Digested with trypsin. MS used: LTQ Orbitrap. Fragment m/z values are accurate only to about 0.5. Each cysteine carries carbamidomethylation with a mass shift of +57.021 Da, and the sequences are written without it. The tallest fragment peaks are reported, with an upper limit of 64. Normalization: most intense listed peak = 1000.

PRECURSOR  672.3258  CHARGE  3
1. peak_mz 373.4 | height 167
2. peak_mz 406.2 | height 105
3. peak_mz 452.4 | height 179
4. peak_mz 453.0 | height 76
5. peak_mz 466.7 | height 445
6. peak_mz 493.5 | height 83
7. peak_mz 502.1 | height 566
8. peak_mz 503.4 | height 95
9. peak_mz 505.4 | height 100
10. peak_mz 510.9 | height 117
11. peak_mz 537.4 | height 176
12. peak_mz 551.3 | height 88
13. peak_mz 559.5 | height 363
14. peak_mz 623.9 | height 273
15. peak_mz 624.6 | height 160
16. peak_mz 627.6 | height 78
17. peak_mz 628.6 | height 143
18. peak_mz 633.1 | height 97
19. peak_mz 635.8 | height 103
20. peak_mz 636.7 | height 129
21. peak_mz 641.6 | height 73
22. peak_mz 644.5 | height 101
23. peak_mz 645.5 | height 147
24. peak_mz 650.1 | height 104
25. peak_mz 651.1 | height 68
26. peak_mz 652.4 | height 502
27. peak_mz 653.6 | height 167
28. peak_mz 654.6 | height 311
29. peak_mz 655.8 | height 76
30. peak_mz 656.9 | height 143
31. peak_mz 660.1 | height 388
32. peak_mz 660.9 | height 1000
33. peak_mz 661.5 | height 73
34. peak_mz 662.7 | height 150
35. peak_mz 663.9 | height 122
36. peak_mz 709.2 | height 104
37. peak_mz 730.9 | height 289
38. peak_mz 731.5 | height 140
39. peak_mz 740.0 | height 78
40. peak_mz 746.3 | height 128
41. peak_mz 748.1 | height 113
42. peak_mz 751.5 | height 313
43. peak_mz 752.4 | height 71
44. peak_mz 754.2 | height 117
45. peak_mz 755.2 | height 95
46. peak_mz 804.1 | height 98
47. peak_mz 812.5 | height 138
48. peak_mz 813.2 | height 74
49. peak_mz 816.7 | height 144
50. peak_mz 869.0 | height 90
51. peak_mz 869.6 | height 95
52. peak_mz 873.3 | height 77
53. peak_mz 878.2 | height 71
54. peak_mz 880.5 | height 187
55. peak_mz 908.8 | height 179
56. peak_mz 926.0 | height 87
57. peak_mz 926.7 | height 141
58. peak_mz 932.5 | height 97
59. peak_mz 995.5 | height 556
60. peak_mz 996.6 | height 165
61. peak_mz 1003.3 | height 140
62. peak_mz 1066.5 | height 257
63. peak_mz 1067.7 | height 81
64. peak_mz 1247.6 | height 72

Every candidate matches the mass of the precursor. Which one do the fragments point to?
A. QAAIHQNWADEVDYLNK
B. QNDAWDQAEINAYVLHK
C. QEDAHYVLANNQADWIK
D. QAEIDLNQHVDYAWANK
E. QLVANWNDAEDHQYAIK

A - QAAIHQNWADEVDYLNK.

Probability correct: 99%
Identified fragments: {"y8": 995.5, "y5": 652.4, "b10-H2O++": 559.5, "y6": 751.5, "b13-H2O++": 730.9, "y9": 1066.5, "y7": 880.5, "y15++": 908.8, "y4": 537.4, "y8 isotope": 996.6, "y13++": 816.7, "b14-H2O++": 812.5, "b9++": 510.9, "y12++": 748.1, "b11++": 633.1, "b15-H2O++": 869.0, "b16-H2O++": 926.0, "y9 isotope": 1067.7, "b13++": 740.0, "y14++": 873.3, "b11-NH3": 1247.6, "b15++": 878.2, "y6 isotope": 752.4}